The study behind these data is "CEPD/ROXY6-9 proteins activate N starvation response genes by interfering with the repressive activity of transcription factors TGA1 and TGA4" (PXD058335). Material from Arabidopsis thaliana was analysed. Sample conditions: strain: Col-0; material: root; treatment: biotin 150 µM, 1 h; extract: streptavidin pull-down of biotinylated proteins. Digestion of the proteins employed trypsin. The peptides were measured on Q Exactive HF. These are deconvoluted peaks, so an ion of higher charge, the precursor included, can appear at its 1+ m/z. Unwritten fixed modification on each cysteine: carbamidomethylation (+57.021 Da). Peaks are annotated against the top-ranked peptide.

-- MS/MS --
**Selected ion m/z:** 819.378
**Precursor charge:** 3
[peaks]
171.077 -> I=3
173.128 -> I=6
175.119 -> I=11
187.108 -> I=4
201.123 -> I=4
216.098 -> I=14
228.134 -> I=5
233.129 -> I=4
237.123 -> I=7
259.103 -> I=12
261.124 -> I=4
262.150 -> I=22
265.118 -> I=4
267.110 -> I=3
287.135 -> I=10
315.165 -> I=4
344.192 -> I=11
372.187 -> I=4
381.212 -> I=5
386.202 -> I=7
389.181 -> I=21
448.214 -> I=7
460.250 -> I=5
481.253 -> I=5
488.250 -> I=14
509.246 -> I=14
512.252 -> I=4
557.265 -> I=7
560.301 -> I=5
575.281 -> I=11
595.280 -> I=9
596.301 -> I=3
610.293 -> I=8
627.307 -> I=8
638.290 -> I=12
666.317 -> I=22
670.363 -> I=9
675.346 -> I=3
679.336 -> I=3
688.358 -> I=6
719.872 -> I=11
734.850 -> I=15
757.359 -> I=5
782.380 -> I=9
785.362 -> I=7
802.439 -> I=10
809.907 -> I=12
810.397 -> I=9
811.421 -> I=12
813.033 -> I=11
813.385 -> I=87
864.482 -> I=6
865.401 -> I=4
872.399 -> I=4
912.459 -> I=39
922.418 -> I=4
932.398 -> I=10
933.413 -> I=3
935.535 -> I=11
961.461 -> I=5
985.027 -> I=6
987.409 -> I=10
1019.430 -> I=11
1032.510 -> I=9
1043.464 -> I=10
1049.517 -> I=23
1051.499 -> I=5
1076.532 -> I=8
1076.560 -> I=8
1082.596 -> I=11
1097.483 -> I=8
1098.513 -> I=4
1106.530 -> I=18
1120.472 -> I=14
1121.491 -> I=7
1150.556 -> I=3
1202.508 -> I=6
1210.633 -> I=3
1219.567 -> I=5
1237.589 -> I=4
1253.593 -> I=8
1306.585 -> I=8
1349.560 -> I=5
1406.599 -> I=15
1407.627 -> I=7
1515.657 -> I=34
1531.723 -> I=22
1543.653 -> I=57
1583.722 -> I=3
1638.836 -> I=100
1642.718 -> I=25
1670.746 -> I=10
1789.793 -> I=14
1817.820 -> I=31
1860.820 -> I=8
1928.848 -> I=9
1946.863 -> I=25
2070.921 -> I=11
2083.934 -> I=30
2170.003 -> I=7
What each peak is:
216.10 b3
287.14 b4
381.21 y3
386.20 b5
596.30 b7-NH3
610.29 b12-H2O++
782.38 b16-H2O++
813.39 parent-H2O+++
865.40 b9
922.42 y16++
932.40 y8
1019.43 y9
1051.50 b10
1120.47 y10
1150.56 b11
1202.51 y11-NH3
1219.57 y11
1237.59 b12
1306.59 y12
2070.92 y18
2170.00 y19
Assignment: SGAAVLNDHWVSVTSGSEDYSFK
Assignment confidence: almost certain, 99%
Mods: none
Calculated monoisotopic mass: 2455.1292 Da
Residues whose order the peaks leave open: S1-A3, L6-N7, D8-H9, G16-Y20, S21-K23
Probably mixed in: SGGGIHEFSDSQFGHVFAFGESR [z=3] - y1 175.12, b4 259.10, y2 262.15, b5 372.19, y4 448.21, b6 509.25, y5 595.28, b7 638.29, y6 666.32, y8 912.46, b10 987.41, y9 1049.52, y10 1106.53, b14 1406.60, b15 1543.65, y14 1583.72, b16 1642.72, y15 1670.75, b17 1789.79, y16 1817.82, b18 1860.82, y17 1946.86, y18 2083.93